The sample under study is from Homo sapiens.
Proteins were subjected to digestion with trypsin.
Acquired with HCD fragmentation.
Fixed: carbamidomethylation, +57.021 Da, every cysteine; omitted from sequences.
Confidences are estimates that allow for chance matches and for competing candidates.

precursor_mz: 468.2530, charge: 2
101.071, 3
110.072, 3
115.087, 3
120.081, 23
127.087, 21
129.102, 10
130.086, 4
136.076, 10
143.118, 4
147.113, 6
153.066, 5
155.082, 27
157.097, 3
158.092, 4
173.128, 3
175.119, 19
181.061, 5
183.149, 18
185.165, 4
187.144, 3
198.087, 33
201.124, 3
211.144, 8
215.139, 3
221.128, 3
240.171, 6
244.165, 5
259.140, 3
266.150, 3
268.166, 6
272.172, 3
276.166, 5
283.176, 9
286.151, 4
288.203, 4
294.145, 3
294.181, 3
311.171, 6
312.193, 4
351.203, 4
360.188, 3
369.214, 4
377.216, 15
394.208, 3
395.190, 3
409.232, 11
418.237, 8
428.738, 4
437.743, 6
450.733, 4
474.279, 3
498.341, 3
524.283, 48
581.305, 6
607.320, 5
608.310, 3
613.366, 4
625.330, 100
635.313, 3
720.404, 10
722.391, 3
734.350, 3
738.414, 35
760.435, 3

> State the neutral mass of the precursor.
In daltons, 934.491, from (m/z − 1.00728) × 2.

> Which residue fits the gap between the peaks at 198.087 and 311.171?
The separation is 113.084, consistent with leucine or isoleucine (L/I) at residue mass 113.084.

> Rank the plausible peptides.
- (+43.01)-GPLTFTTR [99%]

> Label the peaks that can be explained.
120.08: immonium F; 158.09: y1-NH3; 175.12: y1; 183.15: internal PL-CO; 187.14: internal LT-CO; 198.09: b2; 211.14: internal PL; 215.14: internal LT; 259.14: y2-NH3; 276.17: y2; 283.18: a3; 294.18: internal PLT-H2O; 311.17: b3; 312.19: internal PLT; 360.19: y3-NH3; 377.22: y3; 394.21: b4-H2O; 409.23: y7-H2O++; 418.24: y7++; 524.28: y4; 607.32: y5-H2O; 625.33: y5; 720.40: y6-H2O; 738.41: y6